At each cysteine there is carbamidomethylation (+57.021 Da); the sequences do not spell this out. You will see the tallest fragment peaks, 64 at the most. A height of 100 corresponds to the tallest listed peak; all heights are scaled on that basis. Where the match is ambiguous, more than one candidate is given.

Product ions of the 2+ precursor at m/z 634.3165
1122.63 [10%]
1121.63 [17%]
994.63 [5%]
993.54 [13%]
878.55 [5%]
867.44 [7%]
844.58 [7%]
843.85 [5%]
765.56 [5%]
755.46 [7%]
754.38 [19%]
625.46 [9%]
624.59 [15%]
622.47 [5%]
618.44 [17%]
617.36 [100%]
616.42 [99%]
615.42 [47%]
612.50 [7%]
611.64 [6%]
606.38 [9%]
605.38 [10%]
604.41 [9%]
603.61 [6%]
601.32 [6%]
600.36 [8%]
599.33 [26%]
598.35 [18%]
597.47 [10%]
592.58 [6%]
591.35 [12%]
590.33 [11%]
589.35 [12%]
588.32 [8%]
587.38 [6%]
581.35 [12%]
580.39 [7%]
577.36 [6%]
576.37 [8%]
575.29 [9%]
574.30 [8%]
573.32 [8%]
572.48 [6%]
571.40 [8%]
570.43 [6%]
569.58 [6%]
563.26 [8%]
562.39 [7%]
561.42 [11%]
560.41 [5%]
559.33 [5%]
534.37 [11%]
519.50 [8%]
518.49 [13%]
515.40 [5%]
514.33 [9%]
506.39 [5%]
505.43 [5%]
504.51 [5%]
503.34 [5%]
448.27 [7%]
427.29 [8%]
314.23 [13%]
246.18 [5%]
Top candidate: SLAELGGHLDQQ - fairly confident, 90%
Chemical formula: C53H86N16O20
Calculated monoisotopic mass: 1266.6204 Da
Precursor error: -1.6 ppm
Matched intensity: 17%
Bonds covered: 8 of 11
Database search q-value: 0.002
Source protein: Apolipoprotein A-IV (APOA4, P06727)
Protein positions: 288-299
Protein's organism: Homo sapiens
Residues whose order the peaks leave open: S1-L2, A3-E4, G7-H8
Peak identities:
1122.63 [10%] b11+i
1121.63 [17%] b11
994.63 [5%] b10+i
993.54 [13%] b10
878.55 [5%] b9
867.44 [7%] y8
844.58 [7%] unknown
843.85 [5%] unknown
765.56 [5%] b8
755.46 [7%] y7+i
754.38 [19%] y7
625.46 [9%] unknown
624.59 [15%] unknown
622.47 [5%] y5-H2O
618.44 [17%] unknown
617.36 [100%] unknown
616.42 [99%] unknown
615.42 [47%] unknown
612.50 [7%] unknown
611.64 [6%] unknown
606.38 [9%] unknown
605.38 [10%] unknown
604.41 [9%] unknown
603.61 [6%] unknown
601.32 [6%] unknown
600.36 [8%] unknown
599.33 [26%] unknown
598.35 [18%] unknown
597.47 [10%] unknown
592.58 [6%] unknown
591.35 [12%] unknown
590.33 [11%] unknown
589.35 [12%] unknown
588.32 [8%] unknown
587.38 [6%] unknown
581.35 [12%] unknown
580.39 [7%] unknown
577.36 [6%] unknown
576.37 [8%] unknown
575.29 [9%] unknown
574.30 [8%] unknown
573.32 [8%] unknown
572.48 [6%] unknown
571.40 [8%] b6
570.43 [6%] unknown
569.58 [6%] unknown
563.26 [8%] unknown
562.39 [7%] unknown
561.42 [11%] b11²⁺
560.41 [5%] unknown
559.33 [5%] unknown
534.37 [11%] y10²⁺
519.50 [8%] unknown
518.49 [13%] unknown
515.40 [5%] unknown
514.33 [9%] b5
506.39 [5%] unknown
505.43 [5%] unknown
504.51 [5%] unknown
503.34 [5%] y4
448.27 [7%] unknown
427.29 [8%] unknown
314.23 [13%] unknown
246.18 [5%] unknown

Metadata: The sample originates from Homo sapiens. Experimental condition: material: carotid atherosclerotic plaque tissue; clinical group: carotid atherosclerosis; method: SDS-PAGE in-gel tryptic digest, label-free LC-MS/MS; fraction: gel band 17. Proteins were subjected to digestion with trypsin. Fragmentation mode: CID. Fragment m/z values are accurate only to about 0.5.